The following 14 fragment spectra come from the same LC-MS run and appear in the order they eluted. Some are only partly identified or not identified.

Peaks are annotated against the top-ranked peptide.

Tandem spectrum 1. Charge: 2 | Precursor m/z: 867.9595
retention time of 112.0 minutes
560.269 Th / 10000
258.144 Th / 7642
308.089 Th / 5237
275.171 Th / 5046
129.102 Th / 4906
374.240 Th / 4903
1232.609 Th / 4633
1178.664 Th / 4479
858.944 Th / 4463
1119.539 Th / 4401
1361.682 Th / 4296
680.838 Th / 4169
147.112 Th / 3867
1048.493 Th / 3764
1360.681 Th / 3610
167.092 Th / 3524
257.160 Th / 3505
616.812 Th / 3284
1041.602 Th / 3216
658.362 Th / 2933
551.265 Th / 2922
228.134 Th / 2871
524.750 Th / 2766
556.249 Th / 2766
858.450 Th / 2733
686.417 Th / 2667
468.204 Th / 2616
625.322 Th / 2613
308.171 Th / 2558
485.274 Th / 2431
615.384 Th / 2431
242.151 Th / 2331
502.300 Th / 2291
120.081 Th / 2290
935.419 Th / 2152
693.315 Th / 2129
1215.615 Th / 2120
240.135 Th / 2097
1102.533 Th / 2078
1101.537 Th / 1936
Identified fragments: imm(F) = 120.081; y1-H2O = 129.102; y1 = 147.112; QV internal = 228.134; QL internal = 242.151; y2-H2O = 257.160; y2-NH3 = 258.144; y2 = 275.171; y3 = 374.240; b8++ = 468.204; y4-NH3 = 485.274; y4 = 502.300; b9++ = 524.750; b10-H2O++ = 551.265; b5 = 556.249; b10++ = 560.269; y5 = 615.384; b11++ = 616.812; y11++ = 658.362; b12++ = 680.838; y6 = 686.417; b6 = 693.315; prec-H2O++ = 858.450; prec-NH3++ = 858.944; b8 = 935.419; y9 = 1041.602; b9 = 1048.493; b10-H2O = 1101.537; b10-H2O iso1 = 1102.533; b10 = 1119.539; y10 = 1178.664; b11 = 1232.609; b12 = 1360.681; b12 iso1 = 1361.682
ID: EAFAHHNQLALQVQK picked at isotope +1
How sure: 99%
Backbone bonds with an ion: 10 of 14
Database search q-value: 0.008
Protein: Nuclear migration protein nudC (nudc, Q7ZVD2)
Protein positions: 55-69

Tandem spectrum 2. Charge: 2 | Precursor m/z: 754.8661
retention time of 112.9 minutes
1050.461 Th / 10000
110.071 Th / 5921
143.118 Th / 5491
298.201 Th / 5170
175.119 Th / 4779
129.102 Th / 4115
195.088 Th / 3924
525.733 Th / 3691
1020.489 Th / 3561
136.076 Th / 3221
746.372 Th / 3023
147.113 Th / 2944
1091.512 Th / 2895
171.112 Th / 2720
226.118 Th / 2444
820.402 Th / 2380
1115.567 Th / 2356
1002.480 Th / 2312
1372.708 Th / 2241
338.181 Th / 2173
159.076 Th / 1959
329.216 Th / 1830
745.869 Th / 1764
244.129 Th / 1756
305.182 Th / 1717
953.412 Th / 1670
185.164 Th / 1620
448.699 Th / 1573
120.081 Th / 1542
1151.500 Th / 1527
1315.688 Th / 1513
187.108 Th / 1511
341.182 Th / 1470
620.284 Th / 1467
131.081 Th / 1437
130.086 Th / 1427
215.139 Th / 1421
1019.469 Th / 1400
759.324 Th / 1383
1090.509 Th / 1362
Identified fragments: imm(H) = 110.071; imm(Y) = 136.076; y1 = 175.119; b2 = 187.108; b3-H2O = 226.118; b3 = 244.129; y2 = 338.181; y6++ = 448.699; y8++ = 525.733; y5 = 759.324; y7 = 953.412; y8 = 1050.461; y9 = 1151.500
ID: VSGLTPGHEYEYR picked at isotope +1
How sure: 99%
Backbone bonds with an ion: 9 of 12
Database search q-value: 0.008
Protein: Titin isoform X1 (ttn.2, A0AC58GHF7)
Protein positions: 20415-20427

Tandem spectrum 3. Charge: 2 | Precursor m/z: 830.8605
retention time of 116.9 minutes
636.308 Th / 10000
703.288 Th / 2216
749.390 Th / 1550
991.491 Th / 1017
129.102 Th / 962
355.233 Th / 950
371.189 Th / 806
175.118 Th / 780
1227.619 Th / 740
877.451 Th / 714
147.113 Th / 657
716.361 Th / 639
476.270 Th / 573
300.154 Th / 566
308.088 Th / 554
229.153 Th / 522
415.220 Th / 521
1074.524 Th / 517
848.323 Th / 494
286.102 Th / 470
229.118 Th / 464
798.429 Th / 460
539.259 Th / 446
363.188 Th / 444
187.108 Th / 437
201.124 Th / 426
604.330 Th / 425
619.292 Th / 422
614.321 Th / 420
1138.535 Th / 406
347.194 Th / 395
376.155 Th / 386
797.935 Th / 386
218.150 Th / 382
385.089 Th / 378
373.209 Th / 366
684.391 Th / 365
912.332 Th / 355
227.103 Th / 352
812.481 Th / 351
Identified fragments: y1 = 175.118; a2 = 201.124; b2 = 229.118; y4 = 539.259; y5 = 636.308; y6 = 749.390; b7-CH4SO = 848.323; y7 = 877.451; b7 = 912.332; y8 = 991.491; y9-CH4SO = 1074.524; y9 = 1138.535
ID: IDMM(+31.99)M(+15.99)NQIPSNYR
How sure: 60%
Other candidates: IDM(+31.99)MM(+15.99)NQIPSNYR 30%
Localization is not certain.
Protein: Collagen alpha-1(XII) chain (col12a1a, A0AB32TBL0)
Protein positions: 2927-2939

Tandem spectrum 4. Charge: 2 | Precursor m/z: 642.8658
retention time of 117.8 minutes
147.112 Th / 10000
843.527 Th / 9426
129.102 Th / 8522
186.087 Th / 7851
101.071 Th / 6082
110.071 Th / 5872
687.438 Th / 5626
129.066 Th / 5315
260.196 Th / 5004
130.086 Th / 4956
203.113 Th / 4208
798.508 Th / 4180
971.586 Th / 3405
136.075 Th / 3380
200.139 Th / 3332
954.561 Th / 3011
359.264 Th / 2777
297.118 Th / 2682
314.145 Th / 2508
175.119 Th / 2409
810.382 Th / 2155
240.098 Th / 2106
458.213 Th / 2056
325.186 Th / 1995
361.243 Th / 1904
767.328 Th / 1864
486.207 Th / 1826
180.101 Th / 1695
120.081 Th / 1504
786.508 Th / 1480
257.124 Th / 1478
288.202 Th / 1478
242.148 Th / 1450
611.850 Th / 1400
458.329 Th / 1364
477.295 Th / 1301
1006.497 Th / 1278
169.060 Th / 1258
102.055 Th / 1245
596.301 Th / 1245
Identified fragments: a2 = 101.071; b2 = 129.066; y1-H2O = 129.102; y1-NH3 = 130.086; y1 = 147.112; b3 = 186.087; QQ internal = 257.124; y2 = 260.196; b4-NH3 = 297.118; b4 = 314.145; y3 = 359.264; y4 = 458.329; y9-H2O++ = 477.295; y6 = 687.438; y7 = 786.508; y8 = 843.527; y9-NH3 = 954.561; y9 = 971.586
ID: GAGQQGVTQVVLK
How sure: 99%
Backbone bonds with an ion: 10 of 12
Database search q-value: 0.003
Protein: Host cell factor 1 (hcfc1b, A0A8M9PQY4)
Protein positions: 800-812

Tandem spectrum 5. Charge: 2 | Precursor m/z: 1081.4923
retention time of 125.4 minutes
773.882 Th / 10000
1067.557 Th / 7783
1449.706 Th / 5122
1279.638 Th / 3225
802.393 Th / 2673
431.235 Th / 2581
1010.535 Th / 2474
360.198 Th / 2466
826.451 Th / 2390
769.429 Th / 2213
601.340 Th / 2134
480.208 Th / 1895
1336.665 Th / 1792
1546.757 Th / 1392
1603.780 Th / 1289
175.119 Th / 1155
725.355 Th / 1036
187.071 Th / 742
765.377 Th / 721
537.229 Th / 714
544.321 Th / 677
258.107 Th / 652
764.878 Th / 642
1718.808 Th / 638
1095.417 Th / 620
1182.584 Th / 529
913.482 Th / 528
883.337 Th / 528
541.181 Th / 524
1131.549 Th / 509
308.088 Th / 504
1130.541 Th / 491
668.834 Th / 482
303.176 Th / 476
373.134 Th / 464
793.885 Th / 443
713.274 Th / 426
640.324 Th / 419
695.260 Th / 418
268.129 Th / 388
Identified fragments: y1 = 175.119; b2 = 187.071; b3 = 258.107; GPP(+15.99) internal = 268.129; y2 = 303.176; y3 = 360.198; AGED internal = 373.134; y4 = 431.235; PP(+15.99)GPD internal = 480.208; PP(+15.99)GPDG internal = 537.229; y5 = 544.321; y6 = 601.340; y14++ = 640.324; y15++ = 668.834; b8-H2O = 695.260; b8 = 713.274; y16++ = 725.355; y17-H2O++ = 764.878; y17-H2O++ iso1 = 765.377; y8 = 769.429; y17++ = 773.882; y18-NH3++ = 793.885; y18++ = 802.393; y9 = 826.451; b10 = 883.337; y10 = 913.482; y11 = 1010.535; y12 = 1067.557; b12 = 1095.417; y13 = 1182.584; y14 = 1279.638; y15 = 1336.665; y16 = 1449.706; y17 = 1546.757; y18 = 1603.780; y19 = 1718.808
ID: GEAGEDGPP(+15.99)GPDGPSGPAGLAGQR
How sure: 90%
Backbone bonds with an ion: 20 of 23
Protein: Collagen type II, alpha 1 (col2a1a, Q2LDA1)
Protein positions: 961-984

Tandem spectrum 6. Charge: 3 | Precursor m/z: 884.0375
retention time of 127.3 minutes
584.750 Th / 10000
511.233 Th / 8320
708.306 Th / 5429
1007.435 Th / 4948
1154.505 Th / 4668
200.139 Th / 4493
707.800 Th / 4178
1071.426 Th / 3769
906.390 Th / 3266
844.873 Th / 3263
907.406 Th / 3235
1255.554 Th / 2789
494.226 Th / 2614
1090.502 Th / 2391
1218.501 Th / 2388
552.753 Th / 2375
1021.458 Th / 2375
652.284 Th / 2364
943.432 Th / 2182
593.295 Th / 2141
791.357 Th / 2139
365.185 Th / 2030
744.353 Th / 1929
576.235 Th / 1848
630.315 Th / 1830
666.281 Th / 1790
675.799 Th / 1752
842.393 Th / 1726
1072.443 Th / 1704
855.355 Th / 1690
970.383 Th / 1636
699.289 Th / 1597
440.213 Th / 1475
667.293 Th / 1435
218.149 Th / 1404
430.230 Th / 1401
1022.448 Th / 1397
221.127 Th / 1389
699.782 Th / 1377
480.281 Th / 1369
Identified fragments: a2 = 200.139; y2 = 218.149; b8++ = 511.233; b9-NH3++ = 576.235; b9++ = 584.750; b5 = 630.315; b10++ = 666.281; b11-H2O++ = 707.800; b11-H2O++ iso1 = 708.306; b6 = 744.353; y7 = 855.355; y8 = 970.383; b8 = 1021.458; y9 = 1071.426; y10 = 1218.501
ID: NLQHHNYNM(+15.99)YTFTDMDVEM(+31.99)AK
How sure: 50%
Other candidates: NLQHHNYNM(+15.99)YTFTDM(+31.99)DVEMAK 35%
Localization is not certain.
Protein: NADH dehydrogenase [ubiquinone] flavoprotein 3, mitochondrial isoform X1 (ndufv3, A0A8M3BCF6)
Protein positions: 481-501

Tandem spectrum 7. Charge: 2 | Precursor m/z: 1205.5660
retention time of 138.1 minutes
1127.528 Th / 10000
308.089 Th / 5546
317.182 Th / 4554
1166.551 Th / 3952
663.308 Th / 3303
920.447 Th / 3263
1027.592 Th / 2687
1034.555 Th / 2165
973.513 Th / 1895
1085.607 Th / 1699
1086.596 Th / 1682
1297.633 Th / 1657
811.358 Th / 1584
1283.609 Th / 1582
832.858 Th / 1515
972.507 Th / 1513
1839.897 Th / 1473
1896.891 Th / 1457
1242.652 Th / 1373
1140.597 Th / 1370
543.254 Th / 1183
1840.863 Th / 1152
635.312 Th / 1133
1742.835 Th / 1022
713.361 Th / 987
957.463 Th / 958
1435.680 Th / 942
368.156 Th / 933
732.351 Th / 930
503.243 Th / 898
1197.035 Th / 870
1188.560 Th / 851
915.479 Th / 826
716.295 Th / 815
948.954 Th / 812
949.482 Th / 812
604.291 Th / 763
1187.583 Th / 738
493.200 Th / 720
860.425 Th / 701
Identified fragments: y3 = 317.182; y5 = 503.243; PP(+15.99)GFQ internal = 543.254; y6 = 604.291; y15++ = 713.361; y8 = 732.351; y9 = 860.425; y19++ = 920.447; y20++ = 948.954; y10 = 957.463; y12 = 1127.528; prec-NH3++ = 1197.035; b14 = 1283.609; y14 = 1297.633; b16-H2O = 1435.680; y18 = 1742.835; y19 = 1839.897; y20 = 1896.891
ID: GEQGAAGPP(+15.99)GFQGLP(+15.99)GPQGATGEP(+15.99)GK
How sure: 35%

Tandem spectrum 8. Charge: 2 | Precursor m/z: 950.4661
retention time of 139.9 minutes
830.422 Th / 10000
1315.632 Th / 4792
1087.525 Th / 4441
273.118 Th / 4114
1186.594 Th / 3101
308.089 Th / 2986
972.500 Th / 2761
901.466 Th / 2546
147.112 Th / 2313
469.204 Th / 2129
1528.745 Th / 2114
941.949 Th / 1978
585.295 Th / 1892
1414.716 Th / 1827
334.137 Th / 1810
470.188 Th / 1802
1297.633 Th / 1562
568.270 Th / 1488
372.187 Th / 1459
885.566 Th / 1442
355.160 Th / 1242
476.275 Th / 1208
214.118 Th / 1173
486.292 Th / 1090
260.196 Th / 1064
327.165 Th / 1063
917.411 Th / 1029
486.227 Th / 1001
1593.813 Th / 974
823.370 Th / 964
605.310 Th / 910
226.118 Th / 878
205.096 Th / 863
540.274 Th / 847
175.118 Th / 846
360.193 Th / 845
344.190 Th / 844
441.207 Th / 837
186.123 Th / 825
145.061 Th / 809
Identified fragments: b2 = 145.061; y1 = 147.112; VN-CO internal = 186.123; VN internal = 214.118; PQ internal = 226.118; b3 = 273.118; a4 = 344.190; b4-NH3 = 355.160; b4 = 372.187; b5-NH3 = 469.204; PQED internal = 470.188; y4 = 476.275; b5 = 486.227; b6-NH3 = 568.270; b6 = 585.295; y5 = 605.310; y7 = 830.422; y8 = 901.466; prec-NH3++ = 941.949; y9 = 972.500; y10 = 1087.525; y11 = 1186.594; y12-H2O = 1297.633; y12 = 1315.632; y13 = 1414.716; y14 = 1528.745
ID: SGQVNVEVDAAPQEDLTK
How sure: 99%
Backbone bonds with an ion: 13 of 17
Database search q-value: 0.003

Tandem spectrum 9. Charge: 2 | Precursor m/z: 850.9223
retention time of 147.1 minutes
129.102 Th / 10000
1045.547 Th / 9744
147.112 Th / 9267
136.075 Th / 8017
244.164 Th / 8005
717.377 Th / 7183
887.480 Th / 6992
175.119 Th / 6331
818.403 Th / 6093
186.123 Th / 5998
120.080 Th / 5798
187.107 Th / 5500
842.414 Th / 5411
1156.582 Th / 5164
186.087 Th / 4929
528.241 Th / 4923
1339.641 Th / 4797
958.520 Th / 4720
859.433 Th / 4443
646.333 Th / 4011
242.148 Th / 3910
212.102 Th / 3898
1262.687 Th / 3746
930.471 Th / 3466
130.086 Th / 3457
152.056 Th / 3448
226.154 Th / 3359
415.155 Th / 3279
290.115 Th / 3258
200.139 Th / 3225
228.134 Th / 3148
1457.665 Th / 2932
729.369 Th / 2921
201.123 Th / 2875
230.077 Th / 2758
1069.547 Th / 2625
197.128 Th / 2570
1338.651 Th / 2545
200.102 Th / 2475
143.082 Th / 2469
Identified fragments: y1-H2O = 129.102; y1-NH3 = 130.086; y1 = 147.112; b2 = 186.087; AGL internal = 242.148; b4 = 415.155; b5 = 528.241; y6 = 646.333; y7 = 717.377; prec-NH3++ = 842.414; y9 = 887.480; y10 = 958.520; y11 = 1045.547; y12-NH3 = 1156.582
ID: NADNLQSAGLAGDDLVK
How sure: 99%
Backbone bonds with an ion: 9 of 16
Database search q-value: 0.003
Protein: Peroxisomal biogenesis factor 19 isoform X1 (pex19, A0AC58GFJ1)
Protein positions: 190-206

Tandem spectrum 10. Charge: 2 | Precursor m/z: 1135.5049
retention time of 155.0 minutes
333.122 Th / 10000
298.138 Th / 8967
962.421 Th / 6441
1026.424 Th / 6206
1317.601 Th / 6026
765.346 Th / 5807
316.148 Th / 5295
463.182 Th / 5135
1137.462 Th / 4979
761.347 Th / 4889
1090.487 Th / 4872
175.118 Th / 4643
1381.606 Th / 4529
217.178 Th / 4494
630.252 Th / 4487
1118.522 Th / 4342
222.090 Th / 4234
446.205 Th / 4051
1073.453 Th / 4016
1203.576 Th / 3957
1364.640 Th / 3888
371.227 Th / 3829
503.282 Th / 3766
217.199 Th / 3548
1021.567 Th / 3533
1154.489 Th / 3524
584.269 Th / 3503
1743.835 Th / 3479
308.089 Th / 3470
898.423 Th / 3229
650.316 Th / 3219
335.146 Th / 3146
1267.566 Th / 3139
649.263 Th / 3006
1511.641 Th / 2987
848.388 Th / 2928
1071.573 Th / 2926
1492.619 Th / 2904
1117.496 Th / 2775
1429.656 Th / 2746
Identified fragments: b3-H2O = 298.138; b3 = 316.148; M(+15.99)GQ internal = 333.122; y3-NH3 = 371.227; IM(+15.99)GQ internal = 446.205; b4 = 463.182; y4 = 503.282; b6-CH4SO = 584.269; b6-H2O = 630.252; b7 = 761.347; y8 = 1026.424; y9-NH3 = 1137.462; y9 = 1154.489; y10 = 1267.566; y11 = 1381.606; y12-NH3 = 1492.619
ID: DSIM(+15.99)GQIQNLQNM(+31.99)DMDQIK
How sure: 25%
Other candidates: DSIM(+15.99)GQIQNLQNMDM(+31.99)DQIK 15%
Localization is not certain.

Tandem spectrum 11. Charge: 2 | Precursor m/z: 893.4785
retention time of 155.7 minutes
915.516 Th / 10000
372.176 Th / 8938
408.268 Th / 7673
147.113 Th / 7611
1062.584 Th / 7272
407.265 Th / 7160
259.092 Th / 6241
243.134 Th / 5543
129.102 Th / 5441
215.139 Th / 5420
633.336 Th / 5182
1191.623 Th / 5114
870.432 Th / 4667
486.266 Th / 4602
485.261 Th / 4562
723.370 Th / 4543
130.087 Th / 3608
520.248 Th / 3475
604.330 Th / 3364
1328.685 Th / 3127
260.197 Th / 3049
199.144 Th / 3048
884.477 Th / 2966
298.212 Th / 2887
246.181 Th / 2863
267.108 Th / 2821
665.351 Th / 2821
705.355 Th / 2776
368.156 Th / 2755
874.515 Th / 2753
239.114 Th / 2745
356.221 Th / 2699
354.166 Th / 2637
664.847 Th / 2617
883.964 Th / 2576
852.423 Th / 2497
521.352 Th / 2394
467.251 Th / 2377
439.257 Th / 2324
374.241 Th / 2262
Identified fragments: y1-H2O = 129.102; y1-NH3 = 130.087; y1 = 147.113; a2 = 215.139; TH internal = 239.114; b2 = 243.134; y2 = 246.181; HE internal = 267.108; b3 = 356.221; THE internal = 368.156; y3 = 374.241; b4-H2O = 439.257; y5 = 604.330; y11++ = 664.847; y11++ iso1 = 665.351; b6-H2O = 705.355; b6 = 723.370; b7-H2O = 852.423; b7 = 870.432; prec-H2O++ = 883.964; y8 = 915.516; y9 = 1062.584; y10 = 1191.623; y11 = 1328.685
ID: ELLTHEFPTLTEQVK picked at isotope +1
How sure: 99%
Backbone bonds with an ion: 10 of 14
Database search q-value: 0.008
Protein: Protein S100-B (s100b, Q6DGT8)
Protein positions: 35-49

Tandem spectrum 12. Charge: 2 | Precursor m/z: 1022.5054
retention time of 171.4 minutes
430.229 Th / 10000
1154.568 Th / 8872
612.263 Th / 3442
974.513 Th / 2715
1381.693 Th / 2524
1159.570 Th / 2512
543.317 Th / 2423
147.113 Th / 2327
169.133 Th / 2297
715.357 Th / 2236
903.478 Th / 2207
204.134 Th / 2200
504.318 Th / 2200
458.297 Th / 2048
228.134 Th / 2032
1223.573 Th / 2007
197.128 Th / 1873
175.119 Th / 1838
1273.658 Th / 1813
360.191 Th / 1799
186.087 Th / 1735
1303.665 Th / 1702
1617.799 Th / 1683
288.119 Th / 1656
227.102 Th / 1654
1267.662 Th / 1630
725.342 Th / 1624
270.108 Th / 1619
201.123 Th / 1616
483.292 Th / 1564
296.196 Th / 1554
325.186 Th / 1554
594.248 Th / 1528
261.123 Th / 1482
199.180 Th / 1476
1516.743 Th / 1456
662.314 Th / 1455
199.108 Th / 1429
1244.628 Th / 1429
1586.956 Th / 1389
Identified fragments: y1 = 147.113; PE-CO internal = 199.108; y2 = 204.134; PE internal = 227.102; NI internal = 228.134; b3-H2O = 270.108; b3 = 288.119; NLP internal = 325.186; y4 = 430.229; y5 = 543.317; PNIDGD internal = 612.263; b6 = 662.314; y7 = 715.357; y11 = 1154.568; y12 = 1267.662; y13 = 1381.693
ID: ATDFNINLPNIDGDIPEGK picked at isotope +1
How sure: 99%
Backbone bonds with an ion: 9 of 18
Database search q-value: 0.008
Protein: AHNAK nucleoprotein (ahnak, F1QZ50)
Protein positions: 4954-4972

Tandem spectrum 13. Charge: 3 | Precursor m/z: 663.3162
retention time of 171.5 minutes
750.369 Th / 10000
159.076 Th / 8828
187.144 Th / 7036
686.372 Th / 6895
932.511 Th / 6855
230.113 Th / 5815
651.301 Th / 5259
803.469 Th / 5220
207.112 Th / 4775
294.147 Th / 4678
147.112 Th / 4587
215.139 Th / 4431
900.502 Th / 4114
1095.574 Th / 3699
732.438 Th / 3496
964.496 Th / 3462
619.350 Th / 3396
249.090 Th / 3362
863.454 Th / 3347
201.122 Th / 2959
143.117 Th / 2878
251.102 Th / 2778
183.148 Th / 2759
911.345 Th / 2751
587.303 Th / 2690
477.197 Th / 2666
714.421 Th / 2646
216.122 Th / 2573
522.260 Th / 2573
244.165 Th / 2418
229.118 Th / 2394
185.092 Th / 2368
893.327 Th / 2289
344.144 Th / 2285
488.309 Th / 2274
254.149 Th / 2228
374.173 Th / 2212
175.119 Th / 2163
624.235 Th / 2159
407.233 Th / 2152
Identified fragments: y1 = 147.112; y2 = 294.147; VED internal = 344.144; y3 = 407.233; y4 = 522.260; y5-CH4SO = 587.303; b5 = 624.235; y5 = 651.301; y6-CH4SO = 686.372; y6 = 750.369; y7 = 863.454; y8-CH4SO = 900.502; b8 = 911.345; y8 = 964.496
ID: M(+31.99)TDIMTEGITIVEDIM(+15.99)K
How sure: 45%
Other candidates: MTDIM(+31.99)TEGITIVEDIM(+15.99)K 40%
Localization is not certain.
Protein: Syntaxin-binding protein 1 (stxbp1a, A0A0R4IQM9)
Protein positions: 47-63

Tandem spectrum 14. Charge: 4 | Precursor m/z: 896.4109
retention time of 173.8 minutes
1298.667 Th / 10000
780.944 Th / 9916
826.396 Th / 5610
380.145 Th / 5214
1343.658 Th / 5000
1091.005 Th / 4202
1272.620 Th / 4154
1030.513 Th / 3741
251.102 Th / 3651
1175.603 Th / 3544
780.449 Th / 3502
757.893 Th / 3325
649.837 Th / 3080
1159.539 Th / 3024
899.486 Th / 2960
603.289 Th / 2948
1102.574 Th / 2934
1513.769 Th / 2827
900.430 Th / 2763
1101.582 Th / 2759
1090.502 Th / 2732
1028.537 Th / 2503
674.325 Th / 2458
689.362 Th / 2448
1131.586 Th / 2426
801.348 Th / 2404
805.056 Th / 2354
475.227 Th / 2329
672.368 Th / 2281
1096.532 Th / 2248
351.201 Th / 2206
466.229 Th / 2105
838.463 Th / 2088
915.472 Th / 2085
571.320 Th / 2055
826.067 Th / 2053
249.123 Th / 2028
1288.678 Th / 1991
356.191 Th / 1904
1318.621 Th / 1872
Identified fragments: y3 = 351.201; b3 = 356.191; y4 = 466.229; y5 = 603.289; y6 = 674.325; b7 = 801.348; b8 = 900.430; y8 = 915.472; y20++ = 1090.502; y20++ iso1 = 1091.005; y10 = 1159.539; y11 = 1272.620; y12 = 1343.658; y14 = 1513.769
ID: NQLQDMAVSTGGTVFGDEAM(+15.99)GLALEDIQAHDFGK picked at isotope +1
How sure: 85%
Backbone bonds with an ion: 13 of 33
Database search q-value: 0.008
Protein: 60 kDa heat shock protein, mitochondrial (hspd1, Q803B0)
Protein positions: 311-344

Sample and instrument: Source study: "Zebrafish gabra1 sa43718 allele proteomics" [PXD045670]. organism=Danio rerio. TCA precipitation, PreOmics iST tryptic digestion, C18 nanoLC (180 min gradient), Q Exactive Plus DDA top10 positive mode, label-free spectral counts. The sample: material: whole brain homogenate. Protein cleavage by trypsin.